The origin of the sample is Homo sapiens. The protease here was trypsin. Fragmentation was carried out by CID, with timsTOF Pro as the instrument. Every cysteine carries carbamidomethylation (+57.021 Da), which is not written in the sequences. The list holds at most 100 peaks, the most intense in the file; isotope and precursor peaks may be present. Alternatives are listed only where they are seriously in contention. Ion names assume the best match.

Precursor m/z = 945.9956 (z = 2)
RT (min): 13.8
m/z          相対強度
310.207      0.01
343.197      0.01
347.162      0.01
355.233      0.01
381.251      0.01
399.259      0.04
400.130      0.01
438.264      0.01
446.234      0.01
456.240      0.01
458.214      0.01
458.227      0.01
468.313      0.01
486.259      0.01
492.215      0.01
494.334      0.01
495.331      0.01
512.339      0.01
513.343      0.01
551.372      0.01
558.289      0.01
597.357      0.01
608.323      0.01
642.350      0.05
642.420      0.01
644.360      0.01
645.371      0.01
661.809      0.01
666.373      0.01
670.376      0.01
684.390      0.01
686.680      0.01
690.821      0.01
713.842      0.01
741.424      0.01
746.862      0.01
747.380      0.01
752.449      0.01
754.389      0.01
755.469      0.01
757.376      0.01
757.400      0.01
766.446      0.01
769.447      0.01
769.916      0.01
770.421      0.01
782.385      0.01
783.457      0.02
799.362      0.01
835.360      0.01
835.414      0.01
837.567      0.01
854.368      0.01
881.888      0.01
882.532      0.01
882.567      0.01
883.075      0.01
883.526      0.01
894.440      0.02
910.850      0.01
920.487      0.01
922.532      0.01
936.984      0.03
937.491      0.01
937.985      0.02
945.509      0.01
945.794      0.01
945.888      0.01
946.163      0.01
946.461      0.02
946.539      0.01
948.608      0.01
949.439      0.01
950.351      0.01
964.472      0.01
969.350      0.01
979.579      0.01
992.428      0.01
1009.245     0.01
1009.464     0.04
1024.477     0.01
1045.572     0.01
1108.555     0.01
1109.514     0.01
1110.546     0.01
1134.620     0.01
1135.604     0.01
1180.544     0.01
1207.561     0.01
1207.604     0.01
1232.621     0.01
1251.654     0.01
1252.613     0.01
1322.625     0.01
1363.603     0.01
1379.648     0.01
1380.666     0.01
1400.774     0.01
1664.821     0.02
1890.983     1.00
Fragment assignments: 347.162 y3+ +GDR, 446.234 y4+ +V, 642.350 y6+ +PV, 757.376 y7+ +D, 894.440 y8+ +H, 1009.464 y9+ +N(+0.98), 1207.604 y11+ +VV, 1322.625 y12+ +D, 661.809 y12++, 1379.648 y13+ +G, 746.862 y14++ +I, 782.385 y15++ +A, 1664.821 y16+ +T, 399.259 b4+, 512.339 b5+ +I, 684.390 b7+ +GD, 783.457 b8+ +V, 882.532 b9+ +V, 1134.620 b11+ +N(+0.98)H, 992.428 y9-NH3+, 310.207 b3-H2O+, 381.251 b4-H2O+, 494.334 b5-H2O+, 666.373 b7-H2O+, 1232.621 b12-NH3+, 936.984 precursor-H2O++, 1890.983 precursor+, 343.197 int. TAIG, 937.491 precursor-H2O++ isotope
Hits:
1. LITAIGDVVN(+0.98)HDPVVGDR (99%)
Modified residues: deamidation on N10
Formula: C82H135N23O28
Monoisotopic mass: 1889.9847 Da
Precursor mass error: -4.3 ppm
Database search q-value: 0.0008
Precursor neutral mass: 1889.977 Da
Order not shown by the fragments: P13-V14, G16-R18